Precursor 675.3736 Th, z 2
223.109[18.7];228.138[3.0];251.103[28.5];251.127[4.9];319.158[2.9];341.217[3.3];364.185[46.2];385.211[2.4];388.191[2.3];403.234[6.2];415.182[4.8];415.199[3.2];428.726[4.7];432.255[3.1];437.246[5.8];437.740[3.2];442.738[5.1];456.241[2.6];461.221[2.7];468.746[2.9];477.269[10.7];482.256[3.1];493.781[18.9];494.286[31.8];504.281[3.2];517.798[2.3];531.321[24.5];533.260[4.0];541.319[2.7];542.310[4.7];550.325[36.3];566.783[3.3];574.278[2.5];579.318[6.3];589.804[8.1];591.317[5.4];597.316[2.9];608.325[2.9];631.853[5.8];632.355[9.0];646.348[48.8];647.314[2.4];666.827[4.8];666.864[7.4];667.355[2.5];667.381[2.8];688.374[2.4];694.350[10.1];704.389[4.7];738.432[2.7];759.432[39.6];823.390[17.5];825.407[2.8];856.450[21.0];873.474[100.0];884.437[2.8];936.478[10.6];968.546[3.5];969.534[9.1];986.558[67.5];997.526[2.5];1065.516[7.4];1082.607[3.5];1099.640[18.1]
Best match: SYIINIDKVER (0.99)
Chemical formula: C60H100N16O19; Calculated mass: 1348.7351 Da; Precursor mass error: -1.8 ppm; Intensity explained: 76%; Bonds covered: 7 of 10; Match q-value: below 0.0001; Protein match: LytTR family two component transcriptional regulator (yehT_6, A0A1G5GVA4); Neutral mass: 1348.733 Da; Stretches of unproven order: K8-R11
Marked peaks: 223.109 a(2); 251.103 b(2); 341.217 internal IIN; 364.185 b(3); 428.726 y(7)-NH3++; 437.246 y(7)++; 456.241 internal INID; 477.269 b(4); 493.781 y(8)++; 504.281 internal YIIN; 531.321 y(4); 541.319 y(9)-H2O++; 550.325 y(9)++; 574.278 b(5)-NH3; 579.318 b(10)-H2O++; 591.317 b(5); 631.853 y(10)++; 632.355 y(10)++ isotope; 646.348 y(5); 666.864 precursor-NH3++; 704.389 b(6); 759.432 y(6); 856.450 y(7)-NH3; 873.474 y(7); 968.546 y(8)-H2O; 969.534 y(8)-NH3; 986.558 y(8); 1082.607 y(9)-NH3; 1099.640 y(9)

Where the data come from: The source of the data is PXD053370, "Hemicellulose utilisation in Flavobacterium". The biological material was derived from Flavobacterium sp. F52. Sample details: strain: DSM2064 (UW101); material: whole cells; medium: minimal A medium with xyloglucan. The digest was prepared with trypsin. Acquisition instrument: Orbitrap Fusion.